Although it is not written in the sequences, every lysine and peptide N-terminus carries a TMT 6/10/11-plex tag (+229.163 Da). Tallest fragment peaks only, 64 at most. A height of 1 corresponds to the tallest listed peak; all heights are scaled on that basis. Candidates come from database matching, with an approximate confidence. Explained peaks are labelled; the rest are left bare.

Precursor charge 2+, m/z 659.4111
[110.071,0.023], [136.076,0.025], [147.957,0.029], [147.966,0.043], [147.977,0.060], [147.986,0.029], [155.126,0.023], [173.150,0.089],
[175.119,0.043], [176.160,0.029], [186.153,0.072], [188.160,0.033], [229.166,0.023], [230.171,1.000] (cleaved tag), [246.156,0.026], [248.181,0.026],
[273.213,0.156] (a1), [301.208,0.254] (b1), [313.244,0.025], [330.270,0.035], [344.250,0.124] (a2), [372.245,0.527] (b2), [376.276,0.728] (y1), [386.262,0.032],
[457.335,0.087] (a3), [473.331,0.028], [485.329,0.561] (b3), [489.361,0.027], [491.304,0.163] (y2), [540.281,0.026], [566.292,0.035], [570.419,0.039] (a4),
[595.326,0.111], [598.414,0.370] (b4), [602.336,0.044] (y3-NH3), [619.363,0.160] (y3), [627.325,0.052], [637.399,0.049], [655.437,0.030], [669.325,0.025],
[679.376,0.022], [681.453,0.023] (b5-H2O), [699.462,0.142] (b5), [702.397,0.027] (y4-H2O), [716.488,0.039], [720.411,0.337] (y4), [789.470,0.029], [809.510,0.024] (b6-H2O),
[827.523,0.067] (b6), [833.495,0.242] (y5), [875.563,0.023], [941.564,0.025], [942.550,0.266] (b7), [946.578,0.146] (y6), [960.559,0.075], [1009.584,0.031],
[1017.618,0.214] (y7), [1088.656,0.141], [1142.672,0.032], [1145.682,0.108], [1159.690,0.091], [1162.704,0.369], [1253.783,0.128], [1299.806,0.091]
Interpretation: AALLTQDK
P(correct): 99%
Molecular formula: C53[13C]8H106N12[15N]2O17 | Explained intensity: 72% | Neutral mass: 1316.808 Da | Residues whose order the peaks leave open: none

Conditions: Sample from Canis lupus familiaris. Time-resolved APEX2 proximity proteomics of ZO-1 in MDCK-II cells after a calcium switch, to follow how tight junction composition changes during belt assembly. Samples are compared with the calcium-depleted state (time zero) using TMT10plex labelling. Conditions of this sample: strain: MDCK-II. Digested with trypsin. Instrument | Orbitrap Fusion Lumos.